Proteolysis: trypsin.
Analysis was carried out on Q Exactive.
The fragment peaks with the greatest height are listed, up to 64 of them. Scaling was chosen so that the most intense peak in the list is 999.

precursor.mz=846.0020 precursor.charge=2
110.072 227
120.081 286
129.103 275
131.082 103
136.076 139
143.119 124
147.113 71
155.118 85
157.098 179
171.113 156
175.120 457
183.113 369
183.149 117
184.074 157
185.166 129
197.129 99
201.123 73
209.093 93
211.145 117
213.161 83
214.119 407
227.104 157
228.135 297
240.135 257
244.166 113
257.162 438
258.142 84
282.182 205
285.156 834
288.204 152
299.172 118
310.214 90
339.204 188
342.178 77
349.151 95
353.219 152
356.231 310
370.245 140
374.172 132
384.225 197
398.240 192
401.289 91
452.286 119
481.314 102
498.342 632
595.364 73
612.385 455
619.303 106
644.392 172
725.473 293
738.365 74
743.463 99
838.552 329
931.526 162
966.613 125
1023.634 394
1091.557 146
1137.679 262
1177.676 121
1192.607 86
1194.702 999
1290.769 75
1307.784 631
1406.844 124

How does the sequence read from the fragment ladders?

The neutral mass of the precursor (m/z 846.0020, 2+) is 1689.989 Da.

y series | from C-terminus | start H2O + H+ (19.018):
y1 175.120: +156.102 = R
y2 288.204: +113.084 = L/I
y3 401.289: +113.085 = L/I
y4 498.342: +97.053 = P
y5 612.385: +114.043 = N
y6 725.473: +113.088 = L/I
y7 838.552: +113.079 = L/I
y8 966.613: +128.061 = Q
y9 1023.634: +57.021 = G
y10 1137.679: +114.045 = N
y11 1194.702: +57.023 = G
y12 1307.784: +113.082 = L/I
y13 1406.844: +99.060 = V
From the end of the y ladder to the whole peptide (MH+): 284.15 = a gap that could be Q + R

b series, N-terminal end first, starting from the mass of a proton (1.007):
b 157.098: +156.091 = a gap that could be R, or G + V
b 214.119: +57.021 = G
b 285.156: +71.037 = A
b 384.225: +99.069 = V

These singly charged ions give only part of the sequence: <gap 156.091>GAVLGNGQLLNPLLR. Mass does not tell L from I, so L stands for either.

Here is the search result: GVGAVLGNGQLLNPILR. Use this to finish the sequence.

156.091 = GV (calculated 156.090)
Calculated mass 1689.989 Da; observed 1689.989 Da.

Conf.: firm
Peaks accounted for:
* 129.103 = a2
* 143.119 = int. AV-CO
* 157.098 = b2
* 171.113 = int. AV
* 175.120 = y1
* 183.149 = int. PI-CO
* 185.166 = int. VL-CO
* 211.145 = int. PI
* 213.161 = int. VL
* 214.119 = b3
* 228.135 = int. LN
* 257.162 = a4
* 285.156 = b4
* 288.204 = y2
* 299.172 = int. GQL
* 342.178 = int. LGNG
* 356.231 = a5
* 384.225 = b5
* 401.289 = y3
* 481.314 = y4-NH3
* 498.342 = y4
* 595.364 = y5-NH3
* 612.385 = y5
* 725.473 = y6
* 838.552 = y7
* 966.613 = y8
* 1023.634 = y9
* 1137.679 = y10
* 1177.676 = y11-NH3
* 1194.702 = y11
* 1290.769 = y12-NH3
* 1307.784 = y12
* 1406.844 = y13